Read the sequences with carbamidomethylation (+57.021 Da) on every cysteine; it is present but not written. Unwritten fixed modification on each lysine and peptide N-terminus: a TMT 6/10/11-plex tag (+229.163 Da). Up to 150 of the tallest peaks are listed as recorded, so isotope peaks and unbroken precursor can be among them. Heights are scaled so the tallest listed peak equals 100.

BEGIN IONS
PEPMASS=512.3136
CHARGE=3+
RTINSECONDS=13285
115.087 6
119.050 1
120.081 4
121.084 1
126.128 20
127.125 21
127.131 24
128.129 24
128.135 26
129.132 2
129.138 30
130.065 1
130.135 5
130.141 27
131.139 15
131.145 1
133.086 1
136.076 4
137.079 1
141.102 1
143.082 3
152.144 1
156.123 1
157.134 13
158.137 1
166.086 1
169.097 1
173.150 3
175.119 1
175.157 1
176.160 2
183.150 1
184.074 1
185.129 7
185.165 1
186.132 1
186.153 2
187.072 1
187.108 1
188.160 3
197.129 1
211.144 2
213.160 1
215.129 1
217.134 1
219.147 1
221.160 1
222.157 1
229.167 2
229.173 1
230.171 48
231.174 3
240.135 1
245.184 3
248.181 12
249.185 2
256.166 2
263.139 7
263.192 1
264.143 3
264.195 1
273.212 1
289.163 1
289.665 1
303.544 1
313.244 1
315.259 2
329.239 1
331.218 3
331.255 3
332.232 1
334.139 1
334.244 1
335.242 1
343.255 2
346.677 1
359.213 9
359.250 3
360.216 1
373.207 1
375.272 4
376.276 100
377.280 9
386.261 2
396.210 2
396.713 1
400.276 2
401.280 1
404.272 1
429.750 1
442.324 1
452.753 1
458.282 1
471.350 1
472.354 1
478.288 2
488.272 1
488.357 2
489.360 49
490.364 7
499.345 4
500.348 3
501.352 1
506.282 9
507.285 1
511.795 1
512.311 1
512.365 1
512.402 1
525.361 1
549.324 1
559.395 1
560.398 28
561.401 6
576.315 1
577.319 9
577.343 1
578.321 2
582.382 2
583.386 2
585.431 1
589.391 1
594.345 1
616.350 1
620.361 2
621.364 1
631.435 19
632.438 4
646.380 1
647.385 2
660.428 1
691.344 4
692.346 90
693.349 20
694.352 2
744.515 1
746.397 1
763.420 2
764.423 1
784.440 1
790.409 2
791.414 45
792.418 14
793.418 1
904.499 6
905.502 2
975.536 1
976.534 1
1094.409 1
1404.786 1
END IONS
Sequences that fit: {"EFADVLAALK": "99%"}
PTMs: only the fixed ones; Elemental formula: C66[13C]8H121N13[15N]2O19; Calculated monoisotopic mass: 1533.9172 Da; Error: +1.1 ppm; Bond coverage: 9 of 9; From protein: Uncharacterized protein (EMIHUDRAFT_437557, R1DS80); Protein positions: 224-233; Precursor neutral mass: 1533.919 Da
Peak identities: int AA-CO = 115.087, imm(F) = 120.081, imm(F) iso1 = 121.084, reporter = 126.128, reporter = 127.125, reporter = 127.131, reporter = 128.129, reporter = 128.135, reporter = 129.132, reporter = 129.138, reporter = 130.135, reporter = 130.141, reporter = 131.139, reporter = 131.145, int AA = 143.082, int LA-CO = 157.134, int LA-CO iso1 = 158.137, int LA = 185.129, int VL-CO = 185.165, int LA iso1 = 186.132, int AD = 187.072, int VL = 213.160, intact tag = 230.171, intact tag iso1 = 231.174, y2 2+ = 245.184, int LAA = 256.166, a1 = 331.218, int FAD = 334.139, b1 = 359.213, y1-NH3 = 359.250, b1 iso1 = 360.216, y1 = 376.276, y1 iso1 = 377.280, y2-H2O = 471.350, y2-H2O iso1 = 472.354, a2 = 478.288, b2-H2O = 488.272, y2 = 489.360, y2 iso1 = 490.364, b2 = 506.282, b2 iso1 = 507.285, precursor 3+ = 512.311, a3 = 549.324, y3 = 560.398, y3 iso1 = 561.401, b3 = 577.319, b3 iso1 = 578.321, y4 = 631.435, y4 iso1 = 632.438, b4 = 692.346, b4 iso1 = 693.349, b4 iso2 = 694.352, y5 = 744.515, a5 = 763.420, a5 iso1 = 764.423, b5 = 791.414, b5 iso1 = 792.418, b5 iso2 = 793.418, b6 = 904.499, b6 iso1 = 905.502, b7 = 975.536, b7 iso1 = 976.534

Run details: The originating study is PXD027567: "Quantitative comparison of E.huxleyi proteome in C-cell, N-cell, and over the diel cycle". Sample from Emiliania huxleyi. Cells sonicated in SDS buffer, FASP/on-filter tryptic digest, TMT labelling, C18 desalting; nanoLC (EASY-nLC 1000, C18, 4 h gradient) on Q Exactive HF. Protein cleavage by trypsin. For these measurements the instrument was Q Exactive HF and fragmentation was done by HCD.